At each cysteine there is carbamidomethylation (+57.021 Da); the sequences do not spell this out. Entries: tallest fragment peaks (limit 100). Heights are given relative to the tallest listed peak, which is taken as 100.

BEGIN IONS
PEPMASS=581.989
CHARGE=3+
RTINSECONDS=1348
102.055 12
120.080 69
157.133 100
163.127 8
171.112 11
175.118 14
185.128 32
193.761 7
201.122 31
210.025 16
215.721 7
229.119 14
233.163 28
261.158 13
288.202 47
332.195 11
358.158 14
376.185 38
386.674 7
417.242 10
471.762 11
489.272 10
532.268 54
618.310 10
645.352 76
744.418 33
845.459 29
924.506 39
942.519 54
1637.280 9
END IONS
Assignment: AIFLDLEPTVIDEIR
Probability correct: 0.99
Formula: C80H130N18O25; Matched intensity: 88%; Bonds covered: 10 of 14; Measured neutral mass: 1742.945 Da; Order taken from the database: A1-I2, L4-E7
Assigned peaks:
102.055: imm. E
120.080: imm. F
157.133: a2
175.118: y1
185.128: b2
201.122: internal TV
233.163: internal IF-CO
261.158: internal IF
288.202: y2
332.195: b3
358.158: internal DLE
376.185: internal FLD
417.242: y3
471.762: y8++
532.268: y4
645.352: y5
744.418: y6
845.459: y7
924.506: y8-H2O
942.519: y8

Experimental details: The study covers Dictyostelium discoideum and Salmonella enterica subsp. enterica serovar Typhimurium str. 14028S. Vacuole-enriched fractions run on NuPAGE 4-12% gel, each lane cut into 10 slices, reduced, alkylated, in-gel trypsin digestion, C18 desalting; nano-LC (EASY-nLC 1000, 15 cm C18, 30 min gradient) on Q Exactive Plus, DDA top-10 HCD. Digestion protease: trypsin. Fragmentation type: HCD.